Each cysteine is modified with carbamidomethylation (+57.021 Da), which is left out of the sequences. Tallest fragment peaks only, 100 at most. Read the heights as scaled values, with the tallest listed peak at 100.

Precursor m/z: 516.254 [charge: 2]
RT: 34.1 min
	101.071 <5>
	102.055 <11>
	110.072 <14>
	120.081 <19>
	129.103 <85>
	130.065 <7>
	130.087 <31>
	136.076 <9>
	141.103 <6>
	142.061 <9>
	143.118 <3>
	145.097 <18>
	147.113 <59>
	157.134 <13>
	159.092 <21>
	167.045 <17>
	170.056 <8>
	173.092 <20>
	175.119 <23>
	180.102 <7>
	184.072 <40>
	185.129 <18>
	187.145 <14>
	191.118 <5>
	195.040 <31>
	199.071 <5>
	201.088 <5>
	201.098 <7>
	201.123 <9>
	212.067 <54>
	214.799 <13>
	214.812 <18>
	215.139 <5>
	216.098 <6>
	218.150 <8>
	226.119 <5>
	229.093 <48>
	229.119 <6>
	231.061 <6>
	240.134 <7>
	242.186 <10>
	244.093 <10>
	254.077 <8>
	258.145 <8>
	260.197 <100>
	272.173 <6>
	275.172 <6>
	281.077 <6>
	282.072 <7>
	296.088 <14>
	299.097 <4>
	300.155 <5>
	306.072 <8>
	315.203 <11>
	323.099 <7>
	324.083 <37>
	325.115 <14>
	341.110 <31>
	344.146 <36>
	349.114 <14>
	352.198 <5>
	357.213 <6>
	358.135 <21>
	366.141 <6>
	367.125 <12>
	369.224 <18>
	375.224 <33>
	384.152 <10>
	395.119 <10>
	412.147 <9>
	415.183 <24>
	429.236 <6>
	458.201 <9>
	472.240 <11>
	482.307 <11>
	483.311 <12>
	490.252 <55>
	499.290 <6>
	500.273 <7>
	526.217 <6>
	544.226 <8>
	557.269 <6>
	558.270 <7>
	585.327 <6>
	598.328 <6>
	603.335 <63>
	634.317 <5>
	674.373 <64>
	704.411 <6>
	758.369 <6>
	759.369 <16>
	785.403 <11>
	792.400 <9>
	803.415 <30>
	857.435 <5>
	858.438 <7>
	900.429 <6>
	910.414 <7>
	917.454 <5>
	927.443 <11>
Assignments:
- Imm-E, 102.055
- y(1)-H2O, 129.103
- y(1)-NH3, 130.087
- y(1), 147.113
- int. AL-CO, 157.134
- int. EA-CO, 173.092
- int. AL, 185.129
- int. EA, 201.088
- a(2), 201.098
- int. LD-CO, 201.123
- b(2)-NH3, 212.067
- int. NE-CO, 216.098
- b(2), 229.093
- int. LD, 229.119
- int. DD, 231.061
- y(2)-H2O, 242.186
- int. NE, 244.093
- y(2), 260.197
- int. ALD, 300.155
- b(3)-NH3, 341.110
- int. LDD, 344.146
- y(3)-H2O, 357.213
- b(3), 358.135
- y(3), 375.224
- b(4)-NH3, 412.147
- int. ALDD, 415.183
- y(4)-H2O, 472.240
- y(4), 490.252
- y(5)-H2O, 585.327
- y(5), 603.335
- y(6), 674.373
- y(7)-H2O, 785.403
- y(7), 803.415
- y(8)-NH3, 900.429
- y(8), 917.454
Peptide: NNEALDDLK (99%)
Formula: C42H70N12O18 | Theoretical neutral mass: 1030.4931 Da | Explained intensity: 57% | Bond coverage: 8 of 8 | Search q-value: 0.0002 | Source protein: Endoplasmic reticulum junction formation protein lunapark (LNPK, Q9C0E8) | Species: Homo sapiens | Observed mass: 1030.493 Da | Order not fixed by the main ion series: none

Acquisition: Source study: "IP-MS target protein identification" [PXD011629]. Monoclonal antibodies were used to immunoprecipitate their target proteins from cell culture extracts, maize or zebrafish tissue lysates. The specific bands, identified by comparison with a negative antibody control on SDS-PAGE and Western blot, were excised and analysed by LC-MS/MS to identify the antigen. Sample details: material: SDS-PAGE gel band of immunoprecipitate; treatment: immunoprecipitation with monoclonal antibody; extract: antibody pull-down, in-gel digest. enzyme=trypsin. Precursors were fragmented using HCD.